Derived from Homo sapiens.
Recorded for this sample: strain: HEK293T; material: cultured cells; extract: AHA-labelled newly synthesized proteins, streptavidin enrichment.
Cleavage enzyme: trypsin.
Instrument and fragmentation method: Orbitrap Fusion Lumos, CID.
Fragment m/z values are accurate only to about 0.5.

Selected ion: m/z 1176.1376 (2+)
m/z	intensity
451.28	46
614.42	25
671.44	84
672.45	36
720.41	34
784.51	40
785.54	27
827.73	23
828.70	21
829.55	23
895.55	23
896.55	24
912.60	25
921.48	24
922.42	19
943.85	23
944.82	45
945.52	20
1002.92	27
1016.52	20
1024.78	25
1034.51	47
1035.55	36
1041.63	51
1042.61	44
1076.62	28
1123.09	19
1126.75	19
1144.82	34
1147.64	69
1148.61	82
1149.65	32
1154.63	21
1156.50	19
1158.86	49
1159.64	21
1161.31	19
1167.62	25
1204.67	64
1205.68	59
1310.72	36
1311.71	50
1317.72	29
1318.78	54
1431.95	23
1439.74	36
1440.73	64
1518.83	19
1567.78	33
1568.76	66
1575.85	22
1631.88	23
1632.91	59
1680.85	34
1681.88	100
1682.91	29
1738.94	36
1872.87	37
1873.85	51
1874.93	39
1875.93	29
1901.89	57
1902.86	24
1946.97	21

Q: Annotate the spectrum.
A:
451.28 → y1
614.42 → y2
671.44 → y3
784.51 → y4
912.60 → y5
1041.63 → y6
1204.67 → y7
1317.72 → y8
1631.88 → y12
720.41 → b4
921.48 → b7
1034.51 → b8
1147.64 → b9
1310.72 → b10
1439.74 → b11
1567.78 → b12
1680.85 → b13
895.55 → y5-NH3
1016.52 → b8-H2O
672.45 → y3 isotope
1035.55 → b8 isotope
1205.68 → y7 isotope

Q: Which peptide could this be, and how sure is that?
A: (+304.21)-TANEGGSLLYEQLGYK(+304.21)
Certainty: 99%
Other possibilities: none close

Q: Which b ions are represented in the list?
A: b4, b7, b8, b9, b10, b11, b12 and b13.

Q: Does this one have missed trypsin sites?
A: No.

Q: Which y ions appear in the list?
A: y1, y2, y3, y4, y5, y6, y7, y8 and y12.

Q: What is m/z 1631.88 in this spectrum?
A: The signal at m/z 1631.88 is annotated y12: the last 12 residues (GGSLLYEQLGYK), charge 1+.